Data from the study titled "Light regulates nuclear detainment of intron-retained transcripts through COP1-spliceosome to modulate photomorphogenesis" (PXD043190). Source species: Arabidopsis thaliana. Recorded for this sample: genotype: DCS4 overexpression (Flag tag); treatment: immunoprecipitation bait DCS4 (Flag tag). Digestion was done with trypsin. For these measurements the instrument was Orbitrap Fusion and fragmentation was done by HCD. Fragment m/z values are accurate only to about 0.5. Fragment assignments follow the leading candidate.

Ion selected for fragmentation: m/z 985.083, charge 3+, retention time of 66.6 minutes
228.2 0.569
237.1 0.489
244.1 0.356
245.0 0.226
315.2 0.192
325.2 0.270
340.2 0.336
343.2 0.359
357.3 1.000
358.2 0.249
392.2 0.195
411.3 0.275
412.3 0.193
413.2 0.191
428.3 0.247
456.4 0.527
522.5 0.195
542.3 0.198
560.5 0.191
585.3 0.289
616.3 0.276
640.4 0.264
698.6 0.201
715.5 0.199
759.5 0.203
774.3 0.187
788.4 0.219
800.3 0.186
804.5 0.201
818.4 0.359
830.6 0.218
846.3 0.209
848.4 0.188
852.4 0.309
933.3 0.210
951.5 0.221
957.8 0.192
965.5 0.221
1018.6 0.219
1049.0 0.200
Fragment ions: [(237.1, "y2 +AM[+15.9949]"), (852.4, "y7"), (951.5, "y8 +V"), (228.2, "b2 +LN"), (357.3, "b3 +E"), (456.4, "b4 +V"), (698.6, "b6 +LE"), (340.2, "b3-NH3"), (428.3, "a4"), (358.2, "b3 isotope")]
Top hit: LNEVLEGQDEFFTSYDDVHESFDAM[+15.9949] (0.90)
Molecular formula: C129H181N29O49S; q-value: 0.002